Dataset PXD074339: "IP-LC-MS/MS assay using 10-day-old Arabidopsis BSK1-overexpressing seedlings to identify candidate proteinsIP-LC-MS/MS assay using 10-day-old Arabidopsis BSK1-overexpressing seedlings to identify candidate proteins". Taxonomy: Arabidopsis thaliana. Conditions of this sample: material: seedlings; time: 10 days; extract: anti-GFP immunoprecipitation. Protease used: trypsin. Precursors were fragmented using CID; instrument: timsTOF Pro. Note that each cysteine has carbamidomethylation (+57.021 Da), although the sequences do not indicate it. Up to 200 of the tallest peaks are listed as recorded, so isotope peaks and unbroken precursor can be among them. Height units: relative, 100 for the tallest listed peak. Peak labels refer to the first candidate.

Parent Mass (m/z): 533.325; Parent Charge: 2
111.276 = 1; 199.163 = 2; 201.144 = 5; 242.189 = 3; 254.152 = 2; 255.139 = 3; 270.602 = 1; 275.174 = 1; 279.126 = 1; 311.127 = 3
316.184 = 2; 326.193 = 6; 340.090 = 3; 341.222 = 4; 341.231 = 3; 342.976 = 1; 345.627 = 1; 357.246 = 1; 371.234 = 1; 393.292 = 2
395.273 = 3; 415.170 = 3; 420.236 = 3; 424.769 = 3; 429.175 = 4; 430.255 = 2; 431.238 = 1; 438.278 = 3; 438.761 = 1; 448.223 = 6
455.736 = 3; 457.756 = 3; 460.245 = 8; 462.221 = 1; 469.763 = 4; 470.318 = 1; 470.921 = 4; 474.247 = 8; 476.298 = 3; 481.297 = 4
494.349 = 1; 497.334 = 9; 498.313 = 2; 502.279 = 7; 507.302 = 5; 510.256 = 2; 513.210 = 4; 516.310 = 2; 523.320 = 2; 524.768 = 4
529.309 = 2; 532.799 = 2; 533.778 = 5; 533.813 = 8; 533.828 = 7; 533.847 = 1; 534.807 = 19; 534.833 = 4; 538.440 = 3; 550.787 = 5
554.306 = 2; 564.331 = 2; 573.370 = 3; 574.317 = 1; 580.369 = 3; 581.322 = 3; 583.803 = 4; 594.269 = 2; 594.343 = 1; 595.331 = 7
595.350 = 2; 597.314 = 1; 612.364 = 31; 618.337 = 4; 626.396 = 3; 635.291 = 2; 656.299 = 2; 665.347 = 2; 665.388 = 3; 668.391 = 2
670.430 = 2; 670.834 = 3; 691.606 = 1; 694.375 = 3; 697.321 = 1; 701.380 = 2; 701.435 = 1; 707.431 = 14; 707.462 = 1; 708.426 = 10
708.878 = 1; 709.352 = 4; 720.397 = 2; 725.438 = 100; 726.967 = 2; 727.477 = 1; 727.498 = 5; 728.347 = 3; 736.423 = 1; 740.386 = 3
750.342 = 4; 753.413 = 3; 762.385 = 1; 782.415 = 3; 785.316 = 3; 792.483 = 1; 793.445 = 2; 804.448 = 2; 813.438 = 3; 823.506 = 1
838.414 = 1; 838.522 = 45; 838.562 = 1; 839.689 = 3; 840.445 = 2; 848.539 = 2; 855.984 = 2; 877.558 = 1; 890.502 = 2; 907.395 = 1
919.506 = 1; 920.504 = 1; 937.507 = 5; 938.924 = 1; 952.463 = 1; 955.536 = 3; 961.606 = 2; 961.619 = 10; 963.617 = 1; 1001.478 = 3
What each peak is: 341.222 = b3, 476.298 = y8^2+, 594.343 = y5-H2O, 595.331 = y5-NH3, 707.431 = b6-H2O, 725.438 = b6, 838.522 = y7
First choice: NLIIDRPPK [85%]
PTMs: none; Bond coverage: 4 of 8; Neutral mass: 1064.635 Da; Order not fixed by the main ion series: I4-R6, P7-K9